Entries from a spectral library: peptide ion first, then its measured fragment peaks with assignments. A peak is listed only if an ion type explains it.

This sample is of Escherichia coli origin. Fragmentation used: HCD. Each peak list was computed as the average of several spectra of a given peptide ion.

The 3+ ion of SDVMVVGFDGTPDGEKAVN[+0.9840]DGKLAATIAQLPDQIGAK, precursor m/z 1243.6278
• 275.174/11.7 = y3
• 302.137/72.3 = b3
• 433.178/68.5 = b4
• 504.253/19.4 = a5
• 514.237/13.6 = b5-18
• 516.318/18.3 = y5
• 532.248/88.3 = b5
• 631.317/25.6 = b6
• 688.339/11.5 = b7
• 728.398/80.9 = y7
• 1040.584/47.8 = y10
• 1153.670/17.3 = y11
• 1205.172/30.3 = y24^2
• 1237.638/14.0 = p-18^3
• 1311.213/47.6 = y26^2
• 1325.751/22.7 = y13
• 1390.248/51.5 = y28^2
• 1390.728/36.7 = y28^2+i
• 1396.786/21.3 = y14
• 1509.879/14.6 = y15
• 1510.868/15.4 = y15+i
• 1521.294/15.2 = y30^2
• 1540.800/15.8 = b31-18^2
• 1549.804/100.0 = b31^2
• 1590.329/15.5 = y32-18^2
• 1599.337/64.1 = y32^2
• 1694.986/15.2 = y17
• 1695.999/17.9 = y17+i
Assignment confidence: 0.99

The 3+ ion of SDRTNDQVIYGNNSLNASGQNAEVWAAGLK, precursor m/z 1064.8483
• 129.102/23.6 = y1-18
• 136.075/29.1 = imm. Y
• 147.113/23.1 = y1
• 317.218/43.8 = y3
• 388.254/43.1 = y4
• 449.176/13.0 = int YGNN
• 459.292/54.2 = y5
• 645.371/84.7 = y6
• 744.445/35.3 = y7
• 773.850/13.4 = b14-18^2
• 873.486/37.9 = y8
• 944.523/39.6 = y9
• 1058.565/57.9 = y10
• 1186.620/16.5 = y11
• 1243.642/79.1 = y12
• 1313.644/12.1 = y13-17
• 1330.674/100.0 = y13
• 1401.709/45.7 = y14
• 1515.756/57.0 = y15
Assignment confidence: 0.99

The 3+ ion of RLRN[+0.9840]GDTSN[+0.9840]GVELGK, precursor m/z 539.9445
• 129.102/70.0 = y1-18
• 130.087/27.8 = y1-17
• 147.113/43.9 = y1
• 204.135/57.9 = y2
• 271.164/100.0 = b4^2
• 317.219/30.9 = y3
• 357.188/43.8 = b6^2
• 508.742/66.6 = b9^2
• 537.253/16.6 = b10^2
• 586.786/21.2 = b11^2
• 602.352/26.7 = y6
• 651.308/75.5 = b12^2
• 736.361/18.2 = b14^2
• 1077.505/24.2 = y11
Assignment confidence: 0.99

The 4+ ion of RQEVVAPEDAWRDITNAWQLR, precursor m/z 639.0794
• 187.146/13.6 = int IT-28
• 197.130/12.0 = int IT-18
• 199.109/18.0 = int PE-28
• 215.141/20.1 = int IT
• 227.104/19.7 = int PE
• 342.133/12.9 = int PED
• 414.213/25.7 = b3
• 416.265/18.8 = y3
• 513.282/60.4 = b4
• 584.354/23.6 = a5
• 602.345/31.5 = y4
• 612.351/82.6 = b5
• 624.316/33.2 = y15^3
• 655.394/32.8 = a6
• 673.387/18.2 = y5
• 683.388/99.7 = b6
• 729.889/14.7 = y11^2
• 765.407/35.9 = y12^2
• 776.886/11.6 = b13^2
• 787.424/18.2 = y6
• 822.922/56.8 = y13^2
• 878.936/13.3 = y14-17^2
• 887.443/45.8 = y14^2
• 927.459/17.7 = y15-17^2
• 935.971/100.0 = y15^2
• 940.974/12.1 = b16^2
• 971.491/17.8 = y16^2
Assignment confidence: 0.99